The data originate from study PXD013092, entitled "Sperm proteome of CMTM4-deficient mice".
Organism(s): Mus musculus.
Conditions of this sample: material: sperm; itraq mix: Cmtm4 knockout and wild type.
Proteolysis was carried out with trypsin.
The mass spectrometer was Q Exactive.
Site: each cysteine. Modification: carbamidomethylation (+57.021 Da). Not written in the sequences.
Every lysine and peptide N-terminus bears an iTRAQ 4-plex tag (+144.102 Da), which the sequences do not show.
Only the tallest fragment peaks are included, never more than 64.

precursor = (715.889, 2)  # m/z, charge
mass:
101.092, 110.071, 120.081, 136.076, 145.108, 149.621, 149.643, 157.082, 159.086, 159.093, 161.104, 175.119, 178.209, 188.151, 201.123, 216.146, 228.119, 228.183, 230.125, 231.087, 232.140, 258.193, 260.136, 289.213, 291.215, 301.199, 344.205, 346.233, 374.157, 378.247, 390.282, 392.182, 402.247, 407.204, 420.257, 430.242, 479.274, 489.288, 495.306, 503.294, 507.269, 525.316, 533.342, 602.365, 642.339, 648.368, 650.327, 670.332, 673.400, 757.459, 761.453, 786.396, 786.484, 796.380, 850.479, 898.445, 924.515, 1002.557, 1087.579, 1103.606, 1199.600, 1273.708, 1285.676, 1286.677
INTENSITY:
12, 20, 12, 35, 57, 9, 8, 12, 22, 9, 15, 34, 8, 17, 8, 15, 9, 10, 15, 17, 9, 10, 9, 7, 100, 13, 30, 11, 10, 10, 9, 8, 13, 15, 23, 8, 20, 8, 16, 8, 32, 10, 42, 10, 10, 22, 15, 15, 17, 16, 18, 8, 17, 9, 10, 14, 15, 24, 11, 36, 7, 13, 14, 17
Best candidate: AQYYLDLEK
Confidence: secure, 99%
Modifications: only the fixed ones; Theoretical neutral mass: 1429.7697 Da; Explained intensity: 46%; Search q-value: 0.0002; From protein: Meiosis-specific nuclear structural protein 1 (Mns1, Q61884); Protein positions: 185-193; Protein's organism: Mus musculus; Residues whose order the peaks leave open: none
Peak annotations:
imm(Y)	136.076
tag ion	145.108
a1+	188.151
b1+	216.146
y1+	291.215
b2+	344.205
int YLD	392.182
y2-H2O+	402.247
y2+	420.257
a3+	479.274
b3+	507.269
y3+	533.342
a4+	642.339
y4+	648.368
b4+	670.332
y5+	761.453
b6+	898.445
y6+	924.515
y7+	1087.579